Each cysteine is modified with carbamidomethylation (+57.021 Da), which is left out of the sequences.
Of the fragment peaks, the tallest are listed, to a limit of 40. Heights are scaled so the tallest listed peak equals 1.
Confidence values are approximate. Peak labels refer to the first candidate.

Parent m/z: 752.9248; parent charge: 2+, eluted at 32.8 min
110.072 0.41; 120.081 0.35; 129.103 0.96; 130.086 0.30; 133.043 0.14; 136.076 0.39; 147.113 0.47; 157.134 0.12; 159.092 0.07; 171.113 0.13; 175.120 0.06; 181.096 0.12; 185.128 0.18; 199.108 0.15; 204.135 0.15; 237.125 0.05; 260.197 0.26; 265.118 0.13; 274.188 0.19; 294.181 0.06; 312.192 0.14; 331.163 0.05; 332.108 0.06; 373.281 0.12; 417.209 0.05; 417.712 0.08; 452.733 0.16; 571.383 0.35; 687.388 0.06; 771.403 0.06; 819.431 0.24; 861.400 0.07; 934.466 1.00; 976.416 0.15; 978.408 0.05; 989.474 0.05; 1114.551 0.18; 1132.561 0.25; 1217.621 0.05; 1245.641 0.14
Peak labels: 147.11: y1 | 260.20: y2 | 373.28: y3 | 571.38: y5 | 819.43: b7 | 934.47: b8 | 1132.56: b10 | 1245.64: b11 | 129.10: y1-H2O | 130.09: y1-NH3 | 687.39: b6-NH3 | 1114.55: b10-H2O | 157.13: internal LA-CO | 171.11: internal PT-CO | 181.10: internal PT-H2O | 185.13: internal LA | 199.11: internal PT | 294.18: internal PTL-H2O | 312.19: internal PTL | 332.11: internal TDD | 136.08: immonium Y
Possible identities:
  RVYLATDDPTLLK - probable, 90%
PTMs: none; Chemical formula: C68H113N17O21; Monoisotopic mass: 1503.8297 Da; Precursor mass error: +3.6 ppm; Explained intensity: 71%; Cleavages seen: 5 of 12; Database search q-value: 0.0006; Organism: Mus musculus; Stretches of unproven order: R1-D7, P9-T10

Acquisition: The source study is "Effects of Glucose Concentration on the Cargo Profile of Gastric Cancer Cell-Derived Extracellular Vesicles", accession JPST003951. Species: Mus musculus. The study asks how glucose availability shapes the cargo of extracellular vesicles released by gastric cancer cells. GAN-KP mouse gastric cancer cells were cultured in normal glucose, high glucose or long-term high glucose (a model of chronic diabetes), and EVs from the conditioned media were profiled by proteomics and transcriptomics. Sample conditions: strain: GAN-KP gastric cancer cells; material: extracellular vesicles from conditioned medium. Protein digestion was performed with trypsin. The data come from Q Exactive.